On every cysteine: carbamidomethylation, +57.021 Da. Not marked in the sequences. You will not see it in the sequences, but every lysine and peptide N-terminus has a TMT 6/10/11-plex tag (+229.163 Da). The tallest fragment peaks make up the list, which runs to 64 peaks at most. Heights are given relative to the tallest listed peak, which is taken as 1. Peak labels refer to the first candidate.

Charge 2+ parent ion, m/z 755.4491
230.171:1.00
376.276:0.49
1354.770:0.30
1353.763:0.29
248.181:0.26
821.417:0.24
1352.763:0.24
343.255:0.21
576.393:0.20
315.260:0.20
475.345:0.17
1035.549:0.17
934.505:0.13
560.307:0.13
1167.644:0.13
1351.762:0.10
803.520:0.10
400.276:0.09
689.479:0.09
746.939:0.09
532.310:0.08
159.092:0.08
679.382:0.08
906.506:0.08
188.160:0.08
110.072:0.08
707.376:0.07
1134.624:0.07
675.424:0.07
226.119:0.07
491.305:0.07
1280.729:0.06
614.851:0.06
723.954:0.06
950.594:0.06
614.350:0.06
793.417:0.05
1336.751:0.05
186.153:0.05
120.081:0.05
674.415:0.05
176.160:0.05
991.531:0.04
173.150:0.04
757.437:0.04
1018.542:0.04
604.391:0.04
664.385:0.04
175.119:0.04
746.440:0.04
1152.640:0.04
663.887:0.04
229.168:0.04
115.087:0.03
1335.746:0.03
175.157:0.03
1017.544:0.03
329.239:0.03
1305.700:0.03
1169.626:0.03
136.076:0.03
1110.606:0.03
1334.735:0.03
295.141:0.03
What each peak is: 376.276 [y1]; 475.345 [y2]; 576.393 [y3]; 689.479 [y4]; 803.520 [y5]; 950.594 [y6]; 1167.644 [y8]; 343.255 [b1]; 400.276 [b2]; 560.307 [b3]; 707.376 [b4]; 821.417 [b5]; 934.505 [b6]; 1035.549 [b7]; 1134.624 [b8]; 1017.544 [b7-18]; 315.260 [a1]; 532.310 [a3]; 679.382 [a4]; 906.506 [a6]; 746.440 [precursor-18(2+)]; 746.939 [precursor-17(2+)]; 120.081 [immonium F]; 230.171 [cleaved tag]; 1018.542 [b7-18 iso1]
Best hit: LGCFNLTVK, 99%
Elemental formula: C63[13C]8H118N14[15N]2O17S
Organism: Homo sapiens
Observed mass: 1508.884 Da
Residues whose order the peaks leave open: none

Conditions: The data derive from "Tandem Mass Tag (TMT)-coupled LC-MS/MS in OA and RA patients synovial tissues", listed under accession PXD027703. Derived from Homo sapiens. Sample details: run type: fraction series; material: synovial tissue; mixed groups: rheumatoid arthritis pools and osteoarthritis pools; extract: high pH reversed-phase peptide fraction. Peptides were produced with trypsin as the protease. The mass spectrometer used was Q Exactive, with HCD as the fragmentation method.